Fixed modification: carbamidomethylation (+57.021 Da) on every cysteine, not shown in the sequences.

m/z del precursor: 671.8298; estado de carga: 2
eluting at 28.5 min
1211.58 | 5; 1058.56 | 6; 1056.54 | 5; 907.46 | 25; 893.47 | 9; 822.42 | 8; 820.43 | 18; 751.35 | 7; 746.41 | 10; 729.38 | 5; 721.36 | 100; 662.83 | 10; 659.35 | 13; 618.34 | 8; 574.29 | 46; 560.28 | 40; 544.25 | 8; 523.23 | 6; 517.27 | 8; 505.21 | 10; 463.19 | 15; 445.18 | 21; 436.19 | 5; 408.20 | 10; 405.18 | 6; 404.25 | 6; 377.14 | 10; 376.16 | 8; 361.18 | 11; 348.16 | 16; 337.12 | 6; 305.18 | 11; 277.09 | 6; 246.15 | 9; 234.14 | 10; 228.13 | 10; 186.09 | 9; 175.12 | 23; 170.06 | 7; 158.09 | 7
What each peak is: 305.18 y3; 746.41 y7; 662.83 prec-H2O++; 234.14 y2; 893.47 y8; 186.09 b2; 618.34 y6; 158.09 a2; 404.25 y4; 1056.54 y9; 729.38 y7-NH3
Ranking:
1. QGTYFQDVVASK - 90%
Formula: C60H91N15O20
Calculated mass: 1341.6565 Da
Precursor error: -8.5 ppm
Bonds covered: 8 of 11
Measured neutral mass: 1341.645 Da

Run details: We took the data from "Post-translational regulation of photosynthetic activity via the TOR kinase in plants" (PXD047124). The specimen is from Nicotiana benthamiana. Sample details: material: leaf; treatment: biotin labelling; time: 2 h; extract: streptavidin enrichment of biotinylated proteins. Enzyme used for proteolysis: trypsin. Instrument = Q Exactive; fragmentation = HCD.